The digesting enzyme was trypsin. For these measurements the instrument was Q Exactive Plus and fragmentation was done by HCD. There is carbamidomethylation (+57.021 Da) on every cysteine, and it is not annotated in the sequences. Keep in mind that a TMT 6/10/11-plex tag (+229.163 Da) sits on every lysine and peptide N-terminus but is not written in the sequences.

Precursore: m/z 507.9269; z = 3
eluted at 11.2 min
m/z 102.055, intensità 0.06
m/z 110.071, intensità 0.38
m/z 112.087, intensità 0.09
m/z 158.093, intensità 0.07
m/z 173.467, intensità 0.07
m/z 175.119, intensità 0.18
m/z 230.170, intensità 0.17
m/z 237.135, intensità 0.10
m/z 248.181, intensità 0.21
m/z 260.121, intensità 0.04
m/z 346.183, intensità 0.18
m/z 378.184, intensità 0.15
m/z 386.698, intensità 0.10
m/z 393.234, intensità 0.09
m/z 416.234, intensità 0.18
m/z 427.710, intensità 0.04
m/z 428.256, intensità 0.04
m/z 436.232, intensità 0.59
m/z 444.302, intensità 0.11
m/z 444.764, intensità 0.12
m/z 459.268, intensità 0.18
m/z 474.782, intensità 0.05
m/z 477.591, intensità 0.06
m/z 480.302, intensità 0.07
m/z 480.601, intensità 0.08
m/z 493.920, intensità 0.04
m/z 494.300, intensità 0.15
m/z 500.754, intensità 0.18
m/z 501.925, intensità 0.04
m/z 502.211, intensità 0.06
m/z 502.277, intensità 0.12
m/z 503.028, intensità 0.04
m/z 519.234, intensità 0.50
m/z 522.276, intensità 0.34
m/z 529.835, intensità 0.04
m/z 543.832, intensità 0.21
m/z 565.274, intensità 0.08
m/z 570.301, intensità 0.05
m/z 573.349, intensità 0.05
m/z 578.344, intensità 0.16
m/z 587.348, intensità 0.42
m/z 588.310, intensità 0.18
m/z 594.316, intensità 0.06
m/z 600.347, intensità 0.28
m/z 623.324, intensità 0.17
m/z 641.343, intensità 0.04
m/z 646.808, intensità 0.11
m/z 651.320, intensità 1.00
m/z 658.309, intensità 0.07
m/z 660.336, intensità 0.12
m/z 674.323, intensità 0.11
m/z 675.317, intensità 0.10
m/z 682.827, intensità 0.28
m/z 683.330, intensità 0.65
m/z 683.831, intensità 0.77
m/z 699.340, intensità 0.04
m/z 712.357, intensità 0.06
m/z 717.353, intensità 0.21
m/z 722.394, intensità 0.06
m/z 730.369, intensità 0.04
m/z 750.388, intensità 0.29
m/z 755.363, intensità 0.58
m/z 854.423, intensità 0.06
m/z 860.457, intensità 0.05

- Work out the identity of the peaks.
  y1 175.119; y4 519.234; y4++ 260.121; y6++ 386.698; y7++ 436.232; y8++ 500.754; y9++ 565.274; b1 393.234; b2 522.276; b3 651.320; b4 750.388; b6++ 502.277; b8++ 594.316; y1-NH3 158.093; y4-NH3 502.211; y5-NH3 658.309; y6-NH3 755.363; y6-NH3++ 378.184; y7-NH3 854.423; a3 623.324; a4 722.394; parent-H2O+++ 501.925; immonium E 102.055; immonium R-NH3 112.087; cleaved tag 230.170

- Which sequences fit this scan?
  YEEVPRPSCR (secure)

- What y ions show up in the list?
  y1, y4, y6, y7, y8 and y9.

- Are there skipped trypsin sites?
  No site was missed.

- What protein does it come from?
  Fatty acid synthase subunit alpha (CTHT_0037740, G0S866, Chaetomium thermophilum), residues 508 to 517.